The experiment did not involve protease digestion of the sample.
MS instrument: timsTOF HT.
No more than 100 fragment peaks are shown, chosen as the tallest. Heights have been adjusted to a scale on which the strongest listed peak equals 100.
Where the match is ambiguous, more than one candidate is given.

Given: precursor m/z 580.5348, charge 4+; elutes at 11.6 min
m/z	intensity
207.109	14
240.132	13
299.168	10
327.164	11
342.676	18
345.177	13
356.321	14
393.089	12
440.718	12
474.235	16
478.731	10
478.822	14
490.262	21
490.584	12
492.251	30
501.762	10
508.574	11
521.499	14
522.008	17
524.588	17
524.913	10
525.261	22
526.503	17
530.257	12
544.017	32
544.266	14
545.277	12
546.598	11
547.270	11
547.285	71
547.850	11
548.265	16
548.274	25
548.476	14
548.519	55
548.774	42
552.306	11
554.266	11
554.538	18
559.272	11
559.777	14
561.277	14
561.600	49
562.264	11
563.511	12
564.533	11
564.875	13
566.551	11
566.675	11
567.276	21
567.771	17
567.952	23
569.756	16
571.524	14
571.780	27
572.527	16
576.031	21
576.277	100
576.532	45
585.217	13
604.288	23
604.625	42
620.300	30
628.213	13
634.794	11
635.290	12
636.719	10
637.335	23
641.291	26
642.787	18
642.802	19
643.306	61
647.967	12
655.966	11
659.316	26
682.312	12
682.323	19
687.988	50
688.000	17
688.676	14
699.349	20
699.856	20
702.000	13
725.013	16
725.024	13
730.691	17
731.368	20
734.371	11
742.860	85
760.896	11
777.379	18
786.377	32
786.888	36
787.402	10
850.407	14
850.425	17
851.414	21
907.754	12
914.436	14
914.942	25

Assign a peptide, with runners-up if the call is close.
1. (ac)-SKSFQQSSLGRDSQGHGRDLS: 99%

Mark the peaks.
576.28 [p-NH3⁴⁺], 742.86 [y14²⁺], 547.29 [y5], 548.52 [y20⁴⁺ M+1], 576.53 [p-NH3⁴⁺ M+1], 548.77 [y20⁴⁺ M+2], 786.38 [y15²⁺], 492.25 [b4], 620.30 [b5], 548.27 [y20⁴⁺], 914.94 [y17²⁺ M+1], 490.26 [y4], 851.41 [y8-H2O], 567.28 [y16³⁺], 576.03 [p-H2O⁴⁺], 699.86 [y13²⁺ M+1], 699.35 [y13²⁺], 682.32 [b12²⁺], 642.80 [y12²⁺], 777.38 [y15-H2O²⁺], 342.68 [y6²⁺], 524.59 [y15³⁺], 730.69 [y20³⁺], 688.00 [y19³⁺], 474.24 [b4-H2O], 914.44 [y17²⁺], 850.41 [y16²⁺], 240.13 [b2-H2O], 345.18 [b3], 530.26 [y5-NH3], 327.16 [b3-H2O], 478.73 [y9²⁺]